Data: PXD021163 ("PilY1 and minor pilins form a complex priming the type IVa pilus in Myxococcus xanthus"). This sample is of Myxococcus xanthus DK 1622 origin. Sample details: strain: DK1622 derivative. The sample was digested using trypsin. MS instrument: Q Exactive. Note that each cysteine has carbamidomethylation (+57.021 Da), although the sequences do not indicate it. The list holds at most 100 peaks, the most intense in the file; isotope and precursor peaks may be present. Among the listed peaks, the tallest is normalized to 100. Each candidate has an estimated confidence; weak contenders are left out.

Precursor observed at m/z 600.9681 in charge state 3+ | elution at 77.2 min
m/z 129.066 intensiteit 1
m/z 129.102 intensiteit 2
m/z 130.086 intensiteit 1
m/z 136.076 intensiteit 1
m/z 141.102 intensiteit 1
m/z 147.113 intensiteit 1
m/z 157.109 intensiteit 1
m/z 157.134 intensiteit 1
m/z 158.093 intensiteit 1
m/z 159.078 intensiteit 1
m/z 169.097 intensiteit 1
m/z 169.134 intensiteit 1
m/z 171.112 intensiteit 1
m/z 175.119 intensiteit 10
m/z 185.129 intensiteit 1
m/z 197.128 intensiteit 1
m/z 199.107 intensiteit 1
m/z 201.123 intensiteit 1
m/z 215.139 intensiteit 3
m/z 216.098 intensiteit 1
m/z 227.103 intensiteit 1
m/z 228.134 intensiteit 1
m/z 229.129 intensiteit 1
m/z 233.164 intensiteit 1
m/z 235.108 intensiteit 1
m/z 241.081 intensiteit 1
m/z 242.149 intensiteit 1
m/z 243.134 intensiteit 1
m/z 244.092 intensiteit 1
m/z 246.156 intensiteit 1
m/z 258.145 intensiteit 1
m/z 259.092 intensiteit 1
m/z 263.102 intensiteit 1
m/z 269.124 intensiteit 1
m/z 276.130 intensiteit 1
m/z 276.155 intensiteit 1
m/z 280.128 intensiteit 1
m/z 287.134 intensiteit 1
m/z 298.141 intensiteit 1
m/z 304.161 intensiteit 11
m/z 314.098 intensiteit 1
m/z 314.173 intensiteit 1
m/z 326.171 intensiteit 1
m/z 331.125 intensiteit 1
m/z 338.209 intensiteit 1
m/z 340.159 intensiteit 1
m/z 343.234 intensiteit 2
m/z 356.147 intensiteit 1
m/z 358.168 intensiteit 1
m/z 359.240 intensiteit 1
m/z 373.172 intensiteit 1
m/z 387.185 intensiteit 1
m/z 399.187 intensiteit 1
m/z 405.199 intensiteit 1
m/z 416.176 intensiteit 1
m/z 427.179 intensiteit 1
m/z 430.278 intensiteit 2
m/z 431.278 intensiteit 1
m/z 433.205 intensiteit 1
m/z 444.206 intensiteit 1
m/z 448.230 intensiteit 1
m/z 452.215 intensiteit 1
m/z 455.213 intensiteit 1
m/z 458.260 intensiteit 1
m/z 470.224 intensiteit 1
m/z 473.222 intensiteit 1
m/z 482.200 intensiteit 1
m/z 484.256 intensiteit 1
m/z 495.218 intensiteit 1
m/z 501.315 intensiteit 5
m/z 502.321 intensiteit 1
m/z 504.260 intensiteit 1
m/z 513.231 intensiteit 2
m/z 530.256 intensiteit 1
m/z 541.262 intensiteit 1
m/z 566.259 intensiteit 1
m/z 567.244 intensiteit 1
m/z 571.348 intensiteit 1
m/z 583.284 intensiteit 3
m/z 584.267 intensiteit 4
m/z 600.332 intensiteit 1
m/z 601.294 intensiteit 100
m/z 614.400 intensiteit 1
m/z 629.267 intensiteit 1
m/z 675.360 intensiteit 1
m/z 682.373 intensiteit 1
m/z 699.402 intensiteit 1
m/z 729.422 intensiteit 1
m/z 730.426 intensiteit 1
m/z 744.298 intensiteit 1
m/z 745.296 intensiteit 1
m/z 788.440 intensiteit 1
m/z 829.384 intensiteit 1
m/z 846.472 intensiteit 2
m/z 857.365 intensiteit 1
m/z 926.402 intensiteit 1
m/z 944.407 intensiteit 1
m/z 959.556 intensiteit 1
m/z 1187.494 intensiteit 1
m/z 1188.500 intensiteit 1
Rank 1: GASEHFDISQDIAALAR (very strong)
Modified residues: none
Molecular formula: C77H121N23O27
Calculated monoisotopic mass: 1799.8802 Da
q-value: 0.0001
Protein's organism: Myxococcus xanthus
Measured neutral mass: 1799.882 Da
Matched peaks:
m/z 175.119: y1
m/z 501.315: y5
m/z 430.278: y4
m/z 729.422: y7
m/z 614.400: y6
m/z 744.298: b7
m/z 1187.494: b11
m/z 158.093: y1-NH3
m/z 502.321: y5+i
m/z 229.129: y2-NH3
m/z 359.240: y3
m/z 216.098: b3
m/z 331.125: int SQD
m/z 444.206: int DISQ
m/z 482.200: b5
m/z 730.426: y7+i
m/z 1188.500: b11+i
m/z 926.402: b9-H2O
m/z 246.156: y2
m/z 157.109: y1-H2O
m/z 944.407: b9
m/z 629.267: b6
m/z 129.066: b2
m/z 431.278: y4+i
m/z 745.296: b7+i